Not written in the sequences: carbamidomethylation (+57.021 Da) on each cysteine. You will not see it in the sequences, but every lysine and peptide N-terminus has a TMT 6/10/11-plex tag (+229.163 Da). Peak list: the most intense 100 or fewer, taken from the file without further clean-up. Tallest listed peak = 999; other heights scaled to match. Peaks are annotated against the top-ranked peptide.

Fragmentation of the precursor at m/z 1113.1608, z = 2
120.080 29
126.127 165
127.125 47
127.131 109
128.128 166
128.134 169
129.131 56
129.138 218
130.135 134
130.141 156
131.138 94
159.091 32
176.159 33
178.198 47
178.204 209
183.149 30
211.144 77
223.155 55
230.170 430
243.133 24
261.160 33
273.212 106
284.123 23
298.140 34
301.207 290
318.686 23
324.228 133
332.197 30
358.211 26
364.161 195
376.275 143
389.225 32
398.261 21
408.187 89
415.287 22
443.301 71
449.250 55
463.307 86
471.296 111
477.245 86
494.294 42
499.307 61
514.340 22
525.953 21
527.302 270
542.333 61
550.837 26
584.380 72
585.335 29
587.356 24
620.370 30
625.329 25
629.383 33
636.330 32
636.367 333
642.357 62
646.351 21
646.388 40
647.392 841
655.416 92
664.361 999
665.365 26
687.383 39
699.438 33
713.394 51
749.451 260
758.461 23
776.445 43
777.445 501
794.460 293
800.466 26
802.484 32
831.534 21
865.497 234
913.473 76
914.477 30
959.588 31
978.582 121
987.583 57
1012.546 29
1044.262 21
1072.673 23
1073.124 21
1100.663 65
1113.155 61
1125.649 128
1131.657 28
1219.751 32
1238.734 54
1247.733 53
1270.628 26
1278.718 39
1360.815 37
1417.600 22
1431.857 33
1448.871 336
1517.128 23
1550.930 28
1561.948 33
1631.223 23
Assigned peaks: 120.080 [immonium F] | 126.127 [tag reporter] | 127.125 [tag reporter] | 127.131 [tag reporter] | 128.128 [tag reporter] | 128.134 [tag reporter] | 129.131 [tag reporter] | 129.138 [tag reporter] | 130.135 [tag reporter] | 130.141 [tag reporter] | 131.138 [tag reporter] | 183.149 [int IP-CO] | 211.144 [int IP] | 230.170 [intact tag] | 261.160 [int LF] | 273.212 [a1] | 301.207 [b1] | 324.228 [int IPL] | 332.197 [int FIA] | 364.161 [int PEH] | 376.275 [y1] | 398.261 [b2] | 463.307 [y2] | 471.296 [int PLLF] | 477.245 [int PEHI] | 499.307 [a3] | 527.302 [b3] | 550.837 [b8 2+] | 584.380 [int PLLFI] | 629.383 [y4-H2O] | 636.367 [a4] | 646.351 [b4-H2O] | 647.392 [y4] | 655.416 [int PLLFIA] | 664.361 [b4] | 665.365 [b4 13C] | 687.383 [int PEHIPL] | 749.451 [a5] | 776.445 [y5-H2O] | 777.445 [b5] | 794.460 [y5] | 865.497 [y6] | 959.588 [a7] | 978.582 [y7] | 987.583 [b7] | 1072.673 [a8] | 1100.663 [b8] | 1113.155 [prec 2+] | 1125.649 [y8] | 1238.734 [y9] | 1247.733 [b9] | 1360.815 [b10] | 1431.857 [b11] | 1448.871 [y11] | 1561.948 [y12]
Plausible peptides:
1. APEHIPLLFIAFPSSK: almost certain
PTMs: only the fixed ones
Theoretical neutral mass: 2224.3026 Da
Precursor error: +2.0 ppm
Intensity explained: 83%
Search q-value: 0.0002
Species: Mus musculus

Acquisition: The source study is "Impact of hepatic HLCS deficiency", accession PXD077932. The sample was obtained from Mus musculus. Sample details: run type: fraction series; material: liver; genotype: Hlcs floxed; time: 24 h fasted; tmt mix: eGFP-injected control and iCre-injected Hlcs liver knockout; fraction: 24. Enzyme used for proteolysis: trypsin. The measurements used Orbitrap Fusion Lumos as the mass spectrometer and HCD for fragmentation.